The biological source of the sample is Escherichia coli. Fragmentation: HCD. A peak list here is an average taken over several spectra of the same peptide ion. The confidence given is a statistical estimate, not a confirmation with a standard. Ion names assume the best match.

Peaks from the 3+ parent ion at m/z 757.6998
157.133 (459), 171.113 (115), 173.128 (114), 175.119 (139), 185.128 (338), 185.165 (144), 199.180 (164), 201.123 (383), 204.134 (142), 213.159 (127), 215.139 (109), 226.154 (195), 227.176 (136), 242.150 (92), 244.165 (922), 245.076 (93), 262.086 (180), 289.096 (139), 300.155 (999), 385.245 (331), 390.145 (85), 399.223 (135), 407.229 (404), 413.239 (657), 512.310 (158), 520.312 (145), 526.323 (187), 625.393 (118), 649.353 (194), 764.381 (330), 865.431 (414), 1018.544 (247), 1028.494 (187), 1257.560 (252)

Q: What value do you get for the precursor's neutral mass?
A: Computed: 2270.078 Da. Method: (m/z − 1.00728) × 3.

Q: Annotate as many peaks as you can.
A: y2 at 244.165, y3 at 407.229, y4 at 520.312, y5 at 649.353, y6 at 764.381, y7 at 865.431, y8 at 1028.494, y11 at 1257.560, b2 at 185.128, b3 at 300.155, b4 at 413.239, b5 at 526.323, b6 at 625.393, y2-18 at 226.154, a2 at 157.133, a4 at 385.245, int VT-28 at 173.128, int IV-28 at 185.165, int II-28 at 199.180, int VT at 201.123, int IV at 213.159, int II at 227.176, int N[+0.9840]E at 245.076, int TC[+57.0215] at 262.086, int C[+57.0215]Q at 289.096, int TC[+57.0215]Q at 390.145

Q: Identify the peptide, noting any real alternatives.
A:
- ALDIIVTC[+57.0215]QGGDYTN[+0.9840]EIYPK, probability 0.99

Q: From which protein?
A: Aspartate-semialdehyde dehydrogenase (asd, P0A9Q9), residues 65 to 84.

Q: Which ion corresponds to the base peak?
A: m/z 300.155: b3, the first 3 residues (ALD), charge 1+.

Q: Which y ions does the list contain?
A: y2, y3, y4, y5, y6, y7, y8 and y11.

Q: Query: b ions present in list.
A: b2, b3, b4, b5 and b6.